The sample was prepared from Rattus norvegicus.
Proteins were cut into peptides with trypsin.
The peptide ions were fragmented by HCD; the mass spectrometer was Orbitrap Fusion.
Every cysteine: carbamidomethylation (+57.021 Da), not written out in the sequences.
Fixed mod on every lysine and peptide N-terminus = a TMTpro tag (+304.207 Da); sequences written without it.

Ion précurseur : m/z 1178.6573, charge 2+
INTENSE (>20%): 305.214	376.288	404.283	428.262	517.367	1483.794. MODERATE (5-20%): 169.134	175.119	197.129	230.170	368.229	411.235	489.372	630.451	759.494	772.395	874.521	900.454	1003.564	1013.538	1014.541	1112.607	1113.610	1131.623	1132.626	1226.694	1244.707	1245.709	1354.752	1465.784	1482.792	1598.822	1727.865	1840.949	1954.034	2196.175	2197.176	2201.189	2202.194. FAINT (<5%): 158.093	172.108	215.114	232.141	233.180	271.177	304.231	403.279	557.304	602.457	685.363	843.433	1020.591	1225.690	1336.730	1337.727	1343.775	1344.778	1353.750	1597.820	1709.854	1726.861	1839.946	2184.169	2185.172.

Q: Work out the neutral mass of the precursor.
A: 2355.300 Da, where the mass equals 2 times (m/z − 1.00728).

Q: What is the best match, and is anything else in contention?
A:
1. VIIEDEQLVLGASQEPVGR (confident)

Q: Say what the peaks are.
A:
ion	m/z
y1-NH3	158.093
int PV-CO	169.134
y1	175.119
int PV	197.129
y2-NH3	215.114
y2	232.141
cleaved tag	305.214
a1	376.288
b1	404.283
y4-NH3	411.235
y4	428.262
a2	489.372
b2	517.367
y5	557.304
a3	602.457
b3	630.451
y6	685.363
b4	759.494
y7	772.395
y8	843.433
b5	874.521
y9	900.454
b6	1003.564
y10	1013.538
y10 isotope	1014.541
y11	1112.607
b7-H2O	1113.610
b7	1131.623
b7 isotope	1132.626
y12	1225.690
b8-H2O	1226.694
b8	1244.707
b8 isotope	1245.709
y13-NH3	1336.730
y13-NH3 isotope	1337.727
b9	1343.775
b9 isotope	1344.778
y13	1353.750
y13 isotope	1354.752
y14	1482.792
y15	1597.820
y16	1726.861
y17	1839.946

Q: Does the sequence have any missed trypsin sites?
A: No, none.